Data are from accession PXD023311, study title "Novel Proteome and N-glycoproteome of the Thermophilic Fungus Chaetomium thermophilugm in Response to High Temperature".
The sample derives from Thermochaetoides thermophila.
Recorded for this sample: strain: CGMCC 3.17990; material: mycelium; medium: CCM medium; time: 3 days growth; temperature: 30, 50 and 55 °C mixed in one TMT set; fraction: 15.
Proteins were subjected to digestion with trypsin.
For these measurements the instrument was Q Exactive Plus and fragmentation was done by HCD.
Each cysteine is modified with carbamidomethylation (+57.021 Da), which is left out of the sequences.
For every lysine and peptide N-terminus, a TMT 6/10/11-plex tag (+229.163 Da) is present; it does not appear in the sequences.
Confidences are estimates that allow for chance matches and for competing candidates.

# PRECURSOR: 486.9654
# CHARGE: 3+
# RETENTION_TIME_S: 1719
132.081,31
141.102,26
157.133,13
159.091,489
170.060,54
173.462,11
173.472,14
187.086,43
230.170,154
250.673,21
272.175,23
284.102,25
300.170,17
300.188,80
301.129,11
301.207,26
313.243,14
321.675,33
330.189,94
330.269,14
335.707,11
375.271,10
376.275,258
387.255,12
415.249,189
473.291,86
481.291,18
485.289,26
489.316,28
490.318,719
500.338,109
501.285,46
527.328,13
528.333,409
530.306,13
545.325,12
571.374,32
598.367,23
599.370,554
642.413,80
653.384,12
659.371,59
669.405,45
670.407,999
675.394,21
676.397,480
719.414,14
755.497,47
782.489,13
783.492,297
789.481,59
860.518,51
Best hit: ANIAALWNK (confidence 99%)
Modifications: only the fixed ones; Error: -1.1 ppm; Matched intensity: 89%; Backbone bonds with an ion: 8 of 8; From protein: adenosine deaminase (CTHT_0041000, G0SA49); Organism: Chaetomium thermophilum; Order not fixed by the main ion series: none
Labelled peaks: {"376.275": "y1 +K", "490.318": "y2 +N", "676.397": "y3 +W", "789.481": "y4 +L", "860.518": "y5 +A", "301.207": "b1 +A", "415.249": "b2 +N", "528.333": "b3 +I", "599.370": "b4 +A", "670.407": "b5 +A", "783.492": "b6 +L", "473.291": "y2-NH3", "659.371": "y3-NH3", "330.189": "y3-NH3 2+", "653.384": "b5-NH3", "387.255": "a2", "500.338": "a3", "571.374": "a4", "642.413": "a5", "755.497": "a6", "481.291": "p-NH3 3+", "272.175": "int LW-CO", "300.170": "int LW", "301.129": "int WN", "159.091": "imm. W", "230.170": "whole tag"}